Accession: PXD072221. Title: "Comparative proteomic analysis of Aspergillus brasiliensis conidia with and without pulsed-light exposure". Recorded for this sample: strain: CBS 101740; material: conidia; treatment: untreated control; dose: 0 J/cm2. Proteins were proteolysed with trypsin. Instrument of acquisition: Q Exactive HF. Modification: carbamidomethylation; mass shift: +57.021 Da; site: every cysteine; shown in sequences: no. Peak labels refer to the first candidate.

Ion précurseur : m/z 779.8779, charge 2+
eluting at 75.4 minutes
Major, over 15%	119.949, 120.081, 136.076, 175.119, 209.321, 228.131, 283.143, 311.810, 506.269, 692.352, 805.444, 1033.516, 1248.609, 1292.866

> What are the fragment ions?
{"imm(F)": 120.081, "imm(Y)": 136.076, "y_1": 175.119, "int. NI": 228.131, "a_2": 283.143, "y_4": 506.269, "y_5": 692.352, "y_6": 805.444, "y_8": 1033.516, "y_10": 1248.609}

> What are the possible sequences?
YFNTNNIWMSLR (99%)

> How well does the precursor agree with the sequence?
+0.9 ppm, based on a calculated m/z of 779.8772.